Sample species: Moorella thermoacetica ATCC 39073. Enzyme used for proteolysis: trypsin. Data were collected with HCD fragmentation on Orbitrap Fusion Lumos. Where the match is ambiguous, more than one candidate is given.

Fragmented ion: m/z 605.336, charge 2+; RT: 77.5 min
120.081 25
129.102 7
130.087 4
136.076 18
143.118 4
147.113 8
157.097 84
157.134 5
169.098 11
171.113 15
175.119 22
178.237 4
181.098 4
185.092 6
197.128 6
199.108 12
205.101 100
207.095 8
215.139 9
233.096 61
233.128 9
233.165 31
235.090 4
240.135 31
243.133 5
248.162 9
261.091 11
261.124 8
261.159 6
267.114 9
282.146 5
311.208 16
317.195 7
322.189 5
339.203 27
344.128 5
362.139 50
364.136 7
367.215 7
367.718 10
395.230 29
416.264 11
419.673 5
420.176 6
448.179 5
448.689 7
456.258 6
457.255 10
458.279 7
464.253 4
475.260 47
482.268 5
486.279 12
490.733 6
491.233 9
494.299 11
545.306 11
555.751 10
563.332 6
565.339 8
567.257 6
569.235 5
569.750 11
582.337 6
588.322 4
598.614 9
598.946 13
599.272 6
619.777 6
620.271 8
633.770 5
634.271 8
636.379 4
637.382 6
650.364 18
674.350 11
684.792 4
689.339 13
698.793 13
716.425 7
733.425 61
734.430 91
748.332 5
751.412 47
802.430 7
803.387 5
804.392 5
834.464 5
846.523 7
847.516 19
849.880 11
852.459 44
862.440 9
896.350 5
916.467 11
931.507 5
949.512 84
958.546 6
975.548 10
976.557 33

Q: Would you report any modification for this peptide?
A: Negative.

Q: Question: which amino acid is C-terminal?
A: That is arginine (R).

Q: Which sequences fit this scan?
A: {"LFPTTSQLFR": "very high"}

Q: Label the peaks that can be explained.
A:
y8 949.512
y8++ 475.260
y6 751.412
y7 852.459
a2 233.165
F immonium 120.081
y1 175.119
y5 650.364
y4 563.332
b2 261.159
y8-H2O 931.507
y2 322.189

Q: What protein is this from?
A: histidine kinase (Moth_2494, Q2RFL3), residues 209 to 218 (shared; other genes: 1).

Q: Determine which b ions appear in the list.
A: b2.